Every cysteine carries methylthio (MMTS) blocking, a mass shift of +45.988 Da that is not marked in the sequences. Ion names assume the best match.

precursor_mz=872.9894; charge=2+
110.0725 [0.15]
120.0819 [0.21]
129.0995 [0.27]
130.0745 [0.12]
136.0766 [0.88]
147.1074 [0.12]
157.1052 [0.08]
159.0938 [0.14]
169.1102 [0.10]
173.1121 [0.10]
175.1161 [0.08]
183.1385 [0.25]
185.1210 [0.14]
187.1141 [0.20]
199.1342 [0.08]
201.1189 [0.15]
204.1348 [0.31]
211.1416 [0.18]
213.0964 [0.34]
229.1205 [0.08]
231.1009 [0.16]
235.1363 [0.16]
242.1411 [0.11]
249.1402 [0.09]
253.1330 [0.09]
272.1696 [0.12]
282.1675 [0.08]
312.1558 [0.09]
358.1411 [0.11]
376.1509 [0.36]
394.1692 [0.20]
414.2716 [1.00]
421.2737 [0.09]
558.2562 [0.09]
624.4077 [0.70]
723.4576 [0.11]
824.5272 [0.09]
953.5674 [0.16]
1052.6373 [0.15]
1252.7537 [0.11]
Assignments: 204.1348 y2, 414.2716 y4, 624.4077 y6, 824.5272 y8, 953.5674 y9, 1052.6373 y10, 1252.7537 y12, 231.1009 b2, 376.1509 b3-H2O, 229.1205 internal VE, 136.0766 imm(Y)
Putative IDs: {"ETYVSLVETVPLPIGK": "confident"}
PTMs: none
Molecular formula: C81H133N17O25
Calculated mass: 1743.9659 Da
Intensity explained: 50%
Observed mass: 1743.964 Da
Order not fixed by the main ion series: E1-T2, Y3-V4, S5-L6, T9-V10, P11-L12, P13-I14, G15-K16

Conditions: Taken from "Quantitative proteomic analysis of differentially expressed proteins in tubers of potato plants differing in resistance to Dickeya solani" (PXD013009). The material is from Solanum tuberosum. The sample: material: tuber tissue. The proteins underwent trypsin digestion. Acquisition was done on Q Exactive.